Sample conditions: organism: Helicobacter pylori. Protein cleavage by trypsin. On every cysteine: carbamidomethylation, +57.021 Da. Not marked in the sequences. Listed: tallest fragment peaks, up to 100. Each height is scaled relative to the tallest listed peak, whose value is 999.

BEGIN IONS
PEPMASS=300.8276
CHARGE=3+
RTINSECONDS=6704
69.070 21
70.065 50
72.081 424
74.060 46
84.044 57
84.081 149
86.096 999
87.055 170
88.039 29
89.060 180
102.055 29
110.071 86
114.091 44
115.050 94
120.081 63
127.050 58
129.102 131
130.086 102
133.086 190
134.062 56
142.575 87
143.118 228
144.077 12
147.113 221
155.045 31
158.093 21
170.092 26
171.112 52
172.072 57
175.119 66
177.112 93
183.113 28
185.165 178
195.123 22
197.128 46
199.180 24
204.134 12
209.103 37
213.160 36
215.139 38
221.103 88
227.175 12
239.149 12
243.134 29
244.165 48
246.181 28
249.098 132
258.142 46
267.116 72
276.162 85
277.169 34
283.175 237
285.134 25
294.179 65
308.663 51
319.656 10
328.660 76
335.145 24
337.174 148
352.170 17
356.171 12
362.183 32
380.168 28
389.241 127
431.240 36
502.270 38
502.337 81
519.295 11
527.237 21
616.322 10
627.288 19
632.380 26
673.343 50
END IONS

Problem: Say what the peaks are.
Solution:
147.11 → y1
74.06 → y1++
294.18 → y2
431.24 → y3
616.32 → y5
308.66 → y5++
673.34 → y6
337.17 → y6++
115.05 → b2
129.10 → y1-H2O
130.09 → y1-NH3
328.66 → y6-NH3++
87.06 → a2
356.17 → internal AHF
380.17 → internal GNAH
84.08 → K-NH3 immonium
86.10 → L/I immonium
110.07 → H immonium
120.08 → F immonium

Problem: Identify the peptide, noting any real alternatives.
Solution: GGLGNAHFK
Assignment confidence: 99%

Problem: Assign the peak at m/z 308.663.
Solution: Ion y5++ is the peak at m/z 308.663: the last 5 residues (NAHFK), charge 2+.

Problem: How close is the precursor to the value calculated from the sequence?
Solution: Calculation gives m/z 300.8277, hence an error of -0.4 ppm.

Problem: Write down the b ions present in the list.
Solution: b2.

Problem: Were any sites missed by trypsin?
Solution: No.